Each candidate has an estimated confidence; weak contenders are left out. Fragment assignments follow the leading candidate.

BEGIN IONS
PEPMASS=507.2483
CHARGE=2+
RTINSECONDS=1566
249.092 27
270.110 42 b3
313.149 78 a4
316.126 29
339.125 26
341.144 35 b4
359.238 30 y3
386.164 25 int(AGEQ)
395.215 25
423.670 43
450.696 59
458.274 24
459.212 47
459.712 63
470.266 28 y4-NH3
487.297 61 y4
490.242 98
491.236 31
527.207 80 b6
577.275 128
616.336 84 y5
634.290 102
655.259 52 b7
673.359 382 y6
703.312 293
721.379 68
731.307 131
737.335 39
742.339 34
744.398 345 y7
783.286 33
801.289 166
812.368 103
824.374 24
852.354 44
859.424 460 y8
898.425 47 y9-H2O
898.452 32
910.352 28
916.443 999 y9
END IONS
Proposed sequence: PGDAGEQAIR (confidence 99%)
Molecular formula: C41H68N14O16; Error: -11.6 ppm; Explained intensity: 62%; From protein: Vinculin (VCL, P18206); Residues: 291-300; Taxon: Homo sapiens; Measured neutral mass: 1012.482 Da; Cleavage: one end was not made by the enzyme

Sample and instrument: In terms of species, the sample is from Homo sapiens. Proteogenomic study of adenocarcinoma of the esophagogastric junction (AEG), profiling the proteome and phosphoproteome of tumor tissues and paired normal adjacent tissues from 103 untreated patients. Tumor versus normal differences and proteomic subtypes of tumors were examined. Enzymatic digestion was performed using trypsin. Mass spectrometer used: autoflex.